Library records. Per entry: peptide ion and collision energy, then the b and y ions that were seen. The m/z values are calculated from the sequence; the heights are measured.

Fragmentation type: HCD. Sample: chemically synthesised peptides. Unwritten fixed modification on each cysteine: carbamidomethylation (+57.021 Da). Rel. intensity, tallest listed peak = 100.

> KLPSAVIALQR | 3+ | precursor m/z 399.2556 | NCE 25
175.1190 / 5 "y_1";
208.6344 / 3 "y_3^2+";
244.1530 / 4 "y_4^2+";
298.6920 / 2 "b_6^2+";
300.6950 / 10 "y_5^2+";
303.1775 / 15 "y_2";
390.7525 / 2 "b_8^2+";
416.2616 / 43 "y_3";
426.2711 / 2 "b_4";
487.2987 / 100 "y_4";
497.3082 / 35 "b_5";
596.3766 / 61 "b_6";
600.3828 / 47 "y_5";
699.4512 / 2 "y_6";
709.4607 / 12 "b_7";
780.4978 / 4 "b_8"

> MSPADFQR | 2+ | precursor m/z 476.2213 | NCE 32
175.1190 / 9 "y_1";
219.0798 / 12 "b_2";
303.1775 / 3 "y_2";
367.1850 / 100 "y_6^2+";
410.7010 / 5 "y_7^2+";
450.2459 / 21 "y_3";
565.2729 / 37 "y_4";
636.3100 / 52 "y_5";
733.3628 / 62 "y_6";
820.3948 / 15 "y_7"

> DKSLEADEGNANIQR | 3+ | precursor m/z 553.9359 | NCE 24
175.1190 / 31 "y_1";
208.6344 / 7 "y_3^2+";
244.1292 / 16 "b_2";
301.1745 / 11 "y_5^2+";
303.1775 / 48 "y_2";
322.6661 / 6 "b_6^2+";
358.1959 / 7 "y_6^2+";
380.1796 / 10 "b_7^2+";
386.7067 / 9 "y_7^2+";
416.2616 / 43 "y_3";
444.2453 / 16 "b_4";
444.7009 / 15 "b_8^2+";
451.2279 / 17 "y_8^2+";
473.2116 / 10 "b_9^2+";
508.7414 / 12 "y_9^2+";
530.2331 / 23 "b_10^2+";
530.3045 / 100 "y_4";
544.2599 / 55 "y_10^2+";
565.7516 / 34 "b_11^2+";
573.2878 / 46 "b_5";
601.3416 / 61 "y_5";
608.7812 / 23 "y_11^2+";
622.7731 / 9 "b_12^2+";
644.3250 / 52 "b_6";
665.3233 / 9 "y_12^2+";
679.3151 / 15 "b_13^2+";
708.8393 / 6 "y_13^2+";
715.3846 / 37 "y_6";
743.3444 / 20 "b_14^2+";
759.3519 / 55 "b_7";
772.4060 / 50 "y_7";
888.3945 / 19 "b_8";
901.4486 / 9 "y_8";
945.4160 / 20 "b_9";
1059.4589 / 20 "b_10";
1130.4960 / 8 "b_11";
1244.5389 / 8 "b_12"

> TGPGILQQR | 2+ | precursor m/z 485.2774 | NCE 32
159.0764 / 6 "b_2";
175.1190 / 5 "y_1";
256.1292 / 1 "b_3";
303.1775 / 6 "y_2";
313.1506 / 5 "b_4";
406.2429 / 100 "y_7^2+";
426.2347 / 4 "b_5";
431.2361 / 21 "y_3";
434.7536 / 8 "y_8^2+";
544.3202 / 64 "y_4";
657.4042 / 19 "y_5";
714.4257 / 57 "y_6";
811.4785 / 19 "y_7";
868.4999 / 5 "y_8"

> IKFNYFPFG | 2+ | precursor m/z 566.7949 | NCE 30
223.1077 / 21 "y_2";
242.1863 / 8 "b_2";
320.1605 / 100 "y_3";
333.6841 / 2 "b_5^2+";
389.2547 / 5 "b_3";
407.2183 / 7 "b_6^2+";
455.7447 / 7 "b_7^2+";
467.2289 / 19 "y_4";
503.2976 / 2 "b_4";
666.3610 / 15 "b_5";
813.4294 / 60 "b_6";
910.4822 / 3 "b_7";
1019.4985 / 2 "y_8"

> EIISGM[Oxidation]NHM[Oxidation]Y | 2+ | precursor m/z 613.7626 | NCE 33
182.0812 / 6 "y_1";
243.1339 / 65 "b_2";
329.1166 / 7 "y_2";
356.2180 / 5 "b_3";
392.6413 / 3 "y_6^2+";
436.1573 / 8 "y_7^2+";
466.1755 / 21 "y_3";
492.6993 / 6 "y_8^2+";
580.2184 / 12 "y_4";
727.2538 / 7 "y_5";
784.2753 / 38 "y_6";
871.3073 / 100 "y_7";
984.3914 / 33 "y_8"

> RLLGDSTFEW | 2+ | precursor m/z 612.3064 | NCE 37
205.0972 / 100 "y_1";
270.1924 / 6 "b_2";
334.1397 / 4 "y_2";
383.2765 / 9 "b_3";
440.2980 / 5 "b_4";
555.3250 / 76 "b_5";
642.3569 / 14 "b_6";
743.4046 / 63 "b_7";
890.4730 / 49 "b_8";
1019.5156 / 65 "b_9"

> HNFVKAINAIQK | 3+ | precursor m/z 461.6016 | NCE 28
147.1128 / 100 "y_1";
252.1091 / 30 "b_2";
275.1714 / 24 "y_2";
349.1927 / 31 "b_6^2+";
388.2554 / 13 "y_3";
399.1775 / 34 "b_3";
405.7347 / 10 "b_7^2+";
443.2794 / 14 "y_8^2+";
459.2926 / 17 "y_4";
462.7561 / 10 "b_8^2+";
498.2459 / 64 "b_4";
554.8167 / 17 "b_10^2+";
566.3478 / 7 "y_10^2+";
573.3355 / 61 "y_5";
623.3693 / 28 "y_11^2+";
626.3409 / 18 "b_5";
686.4196 / 30 "y_6";
697.3780 / 21 "b_6";
757.4567 / 42 "y_7";
810.4621 / 9 "b_7";
885.5516 / 19 "y_8"

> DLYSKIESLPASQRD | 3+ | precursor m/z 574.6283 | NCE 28
134.0448 / 5 "y_1";
229.1183 / 10 "b_2";
337.1668 / 100 "y_6^2+";
392.1816 / 2 "b_3";
393.7089 / 2 "y_7^2+";
418.2045 / 2 "y_3";
468.7373 / 2 "b_8^2+";
479.2137 / 1 "b_4";
505.2365 / 16 "y_4";
558.2882 / 2 "y_10^2+";
576.2736 / 19 "y_5";
607.3086 / 1 "b_5";
622.3357 / 3 "y_11^2+";
665.8517 / 5 "y_12^2+";
673.3264 / 89 "y_6";
720.3926 / 3 "b_6";
747.3834 / 21 "y_13^2+";
786.4105 / 2 "y_7";
794.9201 / 6 "b_14^2+";
849.4352 / 3 "b_7";
873.4424 / 3 "y_8";
936.4673 / 17 "b_8";
1002.4850 / 3 "y_9";
1049.5514 / 9 "b_9";
1115.5691 / 1 "y_10"